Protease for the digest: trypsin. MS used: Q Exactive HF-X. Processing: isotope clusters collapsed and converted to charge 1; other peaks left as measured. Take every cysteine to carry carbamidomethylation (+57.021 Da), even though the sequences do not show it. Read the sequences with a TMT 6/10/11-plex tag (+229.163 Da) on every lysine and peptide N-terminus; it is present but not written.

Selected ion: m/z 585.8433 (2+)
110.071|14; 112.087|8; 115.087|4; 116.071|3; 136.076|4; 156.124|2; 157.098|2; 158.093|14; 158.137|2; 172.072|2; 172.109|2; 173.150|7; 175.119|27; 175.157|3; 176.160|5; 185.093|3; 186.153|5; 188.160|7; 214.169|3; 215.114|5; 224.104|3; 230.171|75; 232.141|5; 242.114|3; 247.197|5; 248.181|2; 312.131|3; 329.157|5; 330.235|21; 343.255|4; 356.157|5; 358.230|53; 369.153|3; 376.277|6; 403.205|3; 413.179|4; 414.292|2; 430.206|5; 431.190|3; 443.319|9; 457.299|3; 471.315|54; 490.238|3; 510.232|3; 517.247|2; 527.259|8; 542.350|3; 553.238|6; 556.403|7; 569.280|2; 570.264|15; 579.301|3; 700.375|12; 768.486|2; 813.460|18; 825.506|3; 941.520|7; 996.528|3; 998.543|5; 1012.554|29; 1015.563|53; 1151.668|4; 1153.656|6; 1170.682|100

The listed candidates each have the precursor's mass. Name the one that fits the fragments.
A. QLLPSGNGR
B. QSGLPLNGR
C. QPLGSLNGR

Best fit: A
Matched b and y ions by option: 10 for A, 5 for B and 5 for C.

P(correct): 99%
Ions assigned:
- R-NH3 immonium, 112.087
- y1-NH3, 158.093
- y1, 175.119
- y2-NH3, 215.114
- int. PSG-H2O, 224.104
- intact tag, 230.171
- y2, 232.141
- int. PSG, 242.114
- y3-NH3, 329.157
- a1, 330.235
- int. PSGN, 356.157
- b1, 358.230
- y4, 403.205
- int. PSGNG, 413.179
- a2, 443.319
- b2, 471.315
- y5, 490.238
- a3, 556.403
- y6-H2O, 569.280
- y6-NH3, 570.264
- y7, 700.375
- b5, 768.486
- y8, 813.460
- b6, 825.506
- prec, 1170.682